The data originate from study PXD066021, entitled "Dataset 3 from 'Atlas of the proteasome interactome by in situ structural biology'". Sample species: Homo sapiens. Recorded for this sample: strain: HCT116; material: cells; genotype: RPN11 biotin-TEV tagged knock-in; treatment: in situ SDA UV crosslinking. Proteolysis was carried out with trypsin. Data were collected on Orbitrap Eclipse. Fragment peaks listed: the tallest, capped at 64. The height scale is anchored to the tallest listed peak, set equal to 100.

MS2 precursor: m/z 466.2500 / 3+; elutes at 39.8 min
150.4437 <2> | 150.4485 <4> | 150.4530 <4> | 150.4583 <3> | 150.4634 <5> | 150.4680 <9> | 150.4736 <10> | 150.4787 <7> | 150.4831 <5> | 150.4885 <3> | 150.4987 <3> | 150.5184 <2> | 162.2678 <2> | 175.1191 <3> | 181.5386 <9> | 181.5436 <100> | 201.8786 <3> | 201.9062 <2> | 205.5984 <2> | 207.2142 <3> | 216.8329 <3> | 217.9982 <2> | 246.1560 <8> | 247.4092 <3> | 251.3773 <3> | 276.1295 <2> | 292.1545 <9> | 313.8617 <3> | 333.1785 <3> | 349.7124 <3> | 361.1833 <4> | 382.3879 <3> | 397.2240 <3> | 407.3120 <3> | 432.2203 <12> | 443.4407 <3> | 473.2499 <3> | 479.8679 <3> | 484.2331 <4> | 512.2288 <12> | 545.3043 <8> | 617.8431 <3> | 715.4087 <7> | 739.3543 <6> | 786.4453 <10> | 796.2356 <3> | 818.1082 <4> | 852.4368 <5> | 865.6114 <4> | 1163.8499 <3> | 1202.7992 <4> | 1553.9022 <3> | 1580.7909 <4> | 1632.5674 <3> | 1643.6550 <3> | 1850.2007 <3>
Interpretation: HVGM[Oxidation]AVAGLLADAR, almost certain
Modified residues: oxidation on M4
Molecular formula: C59H101N19O18S
Calculated mass: 1395.7293 Da
Error: -0.8 ppm
Matched intensity: 23%
Cleavages seen: 9 of 13
Order not shown by the fragments: H1-A5
Fragment annotation: 432.2203 (y4), 512.2288 (b5), 786.4453 (y8), 545.3043 (y5), 246.1560 (y2), 715.4087 (y7), 739.3543 (b8), 852.4368 (b9), 361.1833 (y3), 484.2331 (a5), 175.1191 (y1)